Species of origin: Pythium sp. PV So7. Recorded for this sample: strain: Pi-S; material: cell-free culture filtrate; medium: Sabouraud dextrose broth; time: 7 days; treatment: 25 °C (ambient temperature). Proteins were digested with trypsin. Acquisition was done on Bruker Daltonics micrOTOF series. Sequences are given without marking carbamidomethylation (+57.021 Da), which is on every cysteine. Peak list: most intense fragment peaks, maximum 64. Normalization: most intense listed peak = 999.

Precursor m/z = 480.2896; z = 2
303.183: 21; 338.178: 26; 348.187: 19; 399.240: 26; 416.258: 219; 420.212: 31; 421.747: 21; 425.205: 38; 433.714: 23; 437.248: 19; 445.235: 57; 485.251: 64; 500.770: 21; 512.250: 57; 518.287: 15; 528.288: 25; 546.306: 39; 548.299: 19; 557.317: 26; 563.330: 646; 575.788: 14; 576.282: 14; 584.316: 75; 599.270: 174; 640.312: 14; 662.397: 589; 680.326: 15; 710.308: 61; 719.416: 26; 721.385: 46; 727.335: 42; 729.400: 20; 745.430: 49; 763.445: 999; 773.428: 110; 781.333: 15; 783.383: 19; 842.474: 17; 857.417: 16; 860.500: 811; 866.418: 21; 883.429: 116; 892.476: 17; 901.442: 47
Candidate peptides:
* VPTVFLGAR	0.99
Calculated monoisotopic mass: 958.5600 Da; Explained intensity: 72%; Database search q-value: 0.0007; Protein: Transglutaminase elicitor (P43SY_010364, A0AAD5L8X1); Protein positions: 242-250; Measured neutral mass: 958.565 Da; Residues the ladder does not order: L6-R9
Explained peaks:
- 399.240: y4-NH3+
- 416.258: y4+
- 421.747: y8-H2O++
- 546.306: y5-NH3+
- 563.330: y5+
- 662.397: y6+
- 745.430: y7-H2O+
- 763.445: y7+
- 860.500: y8+